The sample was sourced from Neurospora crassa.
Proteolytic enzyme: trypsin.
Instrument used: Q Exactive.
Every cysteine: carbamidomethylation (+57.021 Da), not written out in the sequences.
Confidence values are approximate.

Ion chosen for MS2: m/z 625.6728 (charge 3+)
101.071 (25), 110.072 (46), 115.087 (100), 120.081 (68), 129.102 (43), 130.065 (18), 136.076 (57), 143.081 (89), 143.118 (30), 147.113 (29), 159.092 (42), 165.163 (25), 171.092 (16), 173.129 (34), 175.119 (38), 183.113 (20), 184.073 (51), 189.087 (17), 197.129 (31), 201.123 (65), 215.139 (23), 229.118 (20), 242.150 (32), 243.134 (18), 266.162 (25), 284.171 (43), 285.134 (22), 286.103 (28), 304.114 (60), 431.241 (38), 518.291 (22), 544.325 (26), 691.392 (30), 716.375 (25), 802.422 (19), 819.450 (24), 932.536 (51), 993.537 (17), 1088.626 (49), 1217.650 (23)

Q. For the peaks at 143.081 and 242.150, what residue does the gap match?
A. Subtraction gives 99.069, which matches the residue mass of valine (V) (99.068).

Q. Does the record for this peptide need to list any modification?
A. No.

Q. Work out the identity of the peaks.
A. 147.11 = y(1); 284.17 = y(2); 431.24 = y(3); 544.33 = y(4); 691.39 = y(5); 819.45 = y(6); 932.54 = y(7); 1088.63 = y(9); 143.08 = b(2); 242.15 = b(3); 129.10 = y(1)-H2O; 266.16 = y(2)-H2O; 802.42 = y(6)-NH3; 115.09 = a(2); 173.13 = int VT-CO; 183.11 = int VT-H2O; 189.09 = int TS; 201.12 = int VT; 215.14 = int LE-CO; 229.12 = int DL; 243.13 = int LE; 285.13 = int FH; 286.10 = int TSD-H2O; 304.11 = int TSD; 101.07 = Q immonium; 110.07 = H immonium; 120.08 = F immonium

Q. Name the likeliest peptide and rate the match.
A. AAVTSDLEGVIQFLFHK [0.99]

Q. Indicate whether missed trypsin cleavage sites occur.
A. No, none.